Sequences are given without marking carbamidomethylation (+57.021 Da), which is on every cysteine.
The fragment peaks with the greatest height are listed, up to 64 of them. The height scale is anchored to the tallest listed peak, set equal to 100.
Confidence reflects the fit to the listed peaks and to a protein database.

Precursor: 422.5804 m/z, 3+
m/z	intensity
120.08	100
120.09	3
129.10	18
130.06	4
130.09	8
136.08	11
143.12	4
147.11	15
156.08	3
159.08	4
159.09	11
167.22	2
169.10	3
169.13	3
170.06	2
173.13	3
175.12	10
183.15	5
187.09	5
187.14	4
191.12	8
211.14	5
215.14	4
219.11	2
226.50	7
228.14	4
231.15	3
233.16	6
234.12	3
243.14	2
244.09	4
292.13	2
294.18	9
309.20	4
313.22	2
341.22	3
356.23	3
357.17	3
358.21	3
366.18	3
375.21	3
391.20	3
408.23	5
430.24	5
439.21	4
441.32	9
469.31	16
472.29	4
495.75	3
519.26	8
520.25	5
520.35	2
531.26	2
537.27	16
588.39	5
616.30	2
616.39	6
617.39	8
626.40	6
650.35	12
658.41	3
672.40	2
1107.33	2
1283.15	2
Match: KLGGLFLENFK
Certainty: almost certain, 99%
Modified residues: none | Monoisotopic mass: 1264.7180 Da | Precursor error: +1.1 ppm | Intensity explained: 59% | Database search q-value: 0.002 | Protein match: Phosphoenolpyruvate carboxykinase (ATP) (PCK1, A0ABP0DHX3) | Location: 564-574 | Measured neutral mass: 1264.719 Da
Ion assignments:
imm F 120.08
y1-H2O 129.10
y1-NH3 130.09
y1 147.11
internal LE-CO 215.14
internal LGG 228.14
internal LE 243.14
internal EN 244.09
y2 294.18
internal LGGL 341.22
b4 356.23
internal GGLF 375.21
y3-NH3 391.20
y3 408.23
a5 441.32
b5 469.31
y4-H2O 519.26
y4 537.27
a6 588.39
b6 616.39
y5 650.35

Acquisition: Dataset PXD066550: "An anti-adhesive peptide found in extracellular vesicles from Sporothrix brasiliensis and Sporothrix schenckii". Sample: Sporothrix sp. Proteins were digested with trypsin. The spectra come from Orbitrap Exploris 480, and fragmentation was by HCD.